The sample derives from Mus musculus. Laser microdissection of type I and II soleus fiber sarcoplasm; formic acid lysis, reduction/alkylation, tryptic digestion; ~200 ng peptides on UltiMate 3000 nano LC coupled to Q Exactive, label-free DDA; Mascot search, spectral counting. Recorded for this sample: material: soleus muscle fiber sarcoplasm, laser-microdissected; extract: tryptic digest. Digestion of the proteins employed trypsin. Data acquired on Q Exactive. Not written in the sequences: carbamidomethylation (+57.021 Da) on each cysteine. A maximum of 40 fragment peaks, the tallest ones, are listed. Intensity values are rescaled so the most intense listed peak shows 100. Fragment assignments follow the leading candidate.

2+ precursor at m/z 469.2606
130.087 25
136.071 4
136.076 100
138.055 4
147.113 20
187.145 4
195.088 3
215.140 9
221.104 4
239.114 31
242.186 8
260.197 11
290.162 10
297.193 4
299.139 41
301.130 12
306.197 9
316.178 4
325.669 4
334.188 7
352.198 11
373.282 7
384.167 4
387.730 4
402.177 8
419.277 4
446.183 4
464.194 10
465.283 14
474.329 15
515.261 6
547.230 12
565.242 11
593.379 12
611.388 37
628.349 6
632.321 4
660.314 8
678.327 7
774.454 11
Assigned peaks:
m/z 147.113: y1 +K
m/z 260.197: y2 +I
m/z 373.282: y3 +L
m/z 474.329: y4 +T
m/z 611.388: y5 +H
m/z 306.197: y5++
m/z 774.454: y6 +Y
m/z 387.730: y6++
m/z 464.194: b3 +YYH
m/z 565.242: b4 +T
m/z 678.327: b5 +L
m/z 130.087: y1-NH3
m/z 242.186: y2-H2O
m/z 593.379: y5-H2O
m/z 297.193: y5-H2O++
m/z 446.183: b3-H2O
m/z 547.230: b4-H2O
m/z 660.314: b5-H2O
m/z 299.139: a2
m/z 187.145: int(TL-CO)
m/z 215.140: int(TL)
m/z 221.104: int(HT-H2O)
m/z 239.114: int(HT)
m/z 301.130: int(YH)
m/z 334.188: int(HTL-H2O)
m/z 352.198: int(HTL)
m/z 384.167: int(YHT-H2O)
m/z 402.177: int(YHT)
m/z 465.283: int(HTLI)
m/z 515.261: int(YHTL)
m/z 136.076: Imm-Y
Peptide: YYHTLIK, almost certain
Molecular formula: C46H68N10O11
Precursor mass error: -0.3 ppm
Share of listed intensity explained: 92%
Bonds covered: 6 of 6
Measured neutral mass: 936.507 Da